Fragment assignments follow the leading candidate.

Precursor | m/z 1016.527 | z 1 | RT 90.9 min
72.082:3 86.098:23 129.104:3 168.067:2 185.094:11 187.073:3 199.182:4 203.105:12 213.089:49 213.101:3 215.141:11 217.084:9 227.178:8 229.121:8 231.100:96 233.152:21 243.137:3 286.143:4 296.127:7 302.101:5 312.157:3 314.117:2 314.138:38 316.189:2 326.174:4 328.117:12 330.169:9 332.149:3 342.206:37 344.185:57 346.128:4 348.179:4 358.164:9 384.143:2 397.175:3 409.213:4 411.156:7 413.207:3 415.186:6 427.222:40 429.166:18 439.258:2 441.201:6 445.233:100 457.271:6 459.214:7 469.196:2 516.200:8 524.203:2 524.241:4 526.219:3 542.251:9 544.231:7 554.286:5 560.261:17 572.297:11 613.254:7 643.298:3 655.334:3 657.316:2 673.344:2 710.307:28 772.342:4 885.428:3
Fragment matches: 233.152 = y2 +TL; 348.179 = y3 +D; 445.233 = y4 +P; 560.261 = y5 +D; 673.344 = y6 +L; 231.100 = b2 +TE; 344.185 = b3 +I; 457.271 = b4 +L; 572.297 = b5 +D; 885.428 = b8 +PDT; 215.141 = y2-H2O; 330.169 = y3-H2O; 427.222 = y4-H2O; 542.251 = y5-H2O; 655.334 = y6-H2O; 439.258 = b4-H2O; 554.286 = b5-H2O; 203.105 = a2; 316.189 = a3; 185.094 = int(DP-CO); 199.182 = int(IL-CO); 213.089 = int(DP); 217.084 = int(DT); 227.178 = int(IL); 229.121 = int(LD); 243.137 = int(EI); 296.127 = int(PDT-H2O); 314.138 = int(PDT); 326.174 = int(LDP); 328.117 = int(DPD); 342.206 = int(ILD); 429.166 = int(DPDT); 441.201 = int(LDPD); 86.098 = immonium L/I
What it could be:
  TEILDPDTL	99%
Mods: none; Elemental formula: C44H73N9O18; Theoretical neutral mass: 1015.5074 Da; Bond coverage: 7 of 8; Organism: Homo sapiens; Observed mass: 1015.520 Da; Order not shown by the fragments: T1-E2

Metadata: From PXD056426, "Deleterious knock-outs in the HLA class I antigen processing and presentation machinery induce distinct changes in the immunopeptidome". Sample source (organism): Homo sapiens. Recorded for this sample: strain: HAP1; material: cultured cells; extract: HLA class I immunopeptides (W6/32 immunoprecipitation). No digest: the peptides were measured without adding a protease. Instrument: Q Exactive HF, HCD.